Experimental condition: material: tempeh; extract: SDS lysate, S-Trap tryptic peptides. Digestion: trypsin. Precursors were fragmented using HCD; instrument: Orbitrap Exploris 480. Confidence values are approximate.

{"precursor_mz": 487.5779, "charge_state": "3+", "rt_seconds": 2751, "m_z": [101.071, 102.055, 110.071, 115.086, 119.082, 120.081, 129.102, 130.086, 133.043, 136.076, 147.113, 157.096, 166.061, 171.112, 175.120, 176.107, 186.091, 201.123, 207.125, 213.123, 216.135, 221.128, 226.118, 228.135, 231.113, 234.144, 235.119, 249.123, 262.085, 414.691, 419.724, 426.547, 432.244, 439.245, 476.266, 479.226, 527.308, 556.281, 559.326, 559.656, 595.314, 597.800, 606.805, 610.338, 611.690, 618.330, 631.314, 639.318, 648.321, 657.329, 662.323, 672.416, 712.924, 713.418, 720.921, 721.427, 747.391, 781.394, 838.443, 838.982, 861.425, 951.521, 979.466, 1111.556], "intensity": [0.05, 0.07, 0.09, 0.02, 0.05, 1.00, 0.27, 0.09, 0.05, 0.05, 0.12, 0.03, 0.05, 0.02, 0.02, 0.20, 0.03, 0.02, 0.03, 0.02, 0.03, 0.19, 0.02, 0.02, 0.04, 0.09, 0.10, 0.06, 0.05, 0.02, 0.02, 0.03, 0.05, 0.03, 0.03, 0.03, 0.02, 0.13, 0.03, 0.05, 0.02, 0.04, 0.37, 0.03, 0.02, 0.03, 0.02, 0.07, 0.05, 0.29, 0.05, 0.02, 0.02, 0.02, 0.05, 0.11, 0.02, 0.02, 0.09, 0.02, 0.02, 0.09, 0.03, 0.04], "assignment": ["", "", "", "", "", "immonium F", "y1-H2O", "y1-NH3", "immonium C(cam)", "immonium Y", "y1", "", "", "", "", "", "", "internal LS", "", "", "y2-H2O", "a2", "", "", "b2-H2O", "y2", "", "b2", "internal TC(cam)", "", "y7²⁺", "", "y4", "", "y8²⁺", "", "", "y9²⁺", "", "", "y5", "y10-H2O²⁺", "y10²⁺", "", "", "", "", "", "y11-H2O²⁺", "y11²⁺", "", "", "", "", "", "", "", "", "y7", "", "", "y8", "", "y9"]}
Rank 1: FTTC(cam)LSRYPTSK (0.99)
PTMs: carbamidomethylation on C4
Chemical formula: C64H101N17O20S
Monoisotopic mass: 1459.7129 Da
Precursor error: -0.7 ppm
Intensity explained: 67%
Backbone bonds with an ion: 9 of 11
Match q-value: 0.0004
Measured neutral mass: 1459.712 Da